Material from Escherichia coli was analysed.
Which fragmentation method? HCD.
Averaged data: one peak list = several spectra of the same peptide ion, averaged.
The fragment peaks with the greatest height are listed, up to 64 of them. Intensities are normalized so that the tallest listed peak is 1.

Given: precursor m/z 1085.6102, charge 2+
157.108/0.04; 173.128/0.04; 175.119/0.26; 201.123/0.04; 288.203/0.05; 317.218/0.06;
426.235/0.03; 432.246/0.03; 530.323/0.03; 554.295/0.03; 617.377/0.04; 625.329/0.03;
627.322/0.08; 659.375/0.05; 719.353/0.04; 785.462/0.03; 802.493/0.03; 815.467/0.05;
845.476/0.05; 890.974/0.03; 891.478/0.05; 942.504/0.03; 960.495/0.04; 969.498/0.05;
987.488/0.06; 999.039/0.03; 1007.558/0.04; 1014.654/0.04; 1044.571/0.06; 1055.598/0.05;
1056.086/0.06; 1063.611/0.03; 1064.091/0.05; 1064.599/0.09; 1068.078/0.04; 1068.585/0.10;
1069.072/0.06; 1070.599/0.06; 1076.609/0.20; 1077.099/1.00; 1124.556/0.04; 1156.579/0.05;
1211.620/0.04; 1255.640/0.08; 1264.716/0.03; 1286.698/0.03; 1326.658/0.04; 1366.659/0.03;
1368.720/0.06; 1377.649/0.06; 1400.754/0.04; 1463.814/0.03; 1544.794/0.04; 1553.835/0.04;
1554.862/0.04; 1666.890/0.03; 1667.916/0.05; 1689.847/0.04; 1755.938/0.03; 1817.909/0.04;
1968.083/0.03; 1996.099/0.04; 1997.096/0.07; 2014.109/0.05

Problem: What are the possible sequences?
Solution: RALYLGKIVSYAQGFSQLR
Match confidence: near certain
Could also be: nothing close

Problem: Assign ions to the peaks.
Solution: 157.108 is y1-H2O | 175.119 is y1 | 288.203 is y2 | 617.377 is b5 | 785.462 is b7-NH3 | 802.493 is b7 | 999.039 is y18-NH3 2+ | 1007.558 is y18 2+ | 1014.654 is b9 | 1076.609 is precursor-H2O 2+ | 1077.099 is precursor-NH3 2+ | 1156.579 is y10 | 1255.640 is y11 | 1368.720 is y12 | 1463.814 is b13 | 1553.835 is y14 | 1554.862 is y14 iso1 | 1667.916 is b15 | 1968.083 is a18 | 1996.099 is b18 | 1997.096 is y18-NH3 | 2014.109 is y18

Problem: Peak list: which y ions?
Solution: y1, y2, y10, y11, y12, y14 and y18.

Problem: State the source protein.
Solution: 6-phosphogluconate dehydrogenase, decarboxylating (gnd, P00350), residues 323 to 341.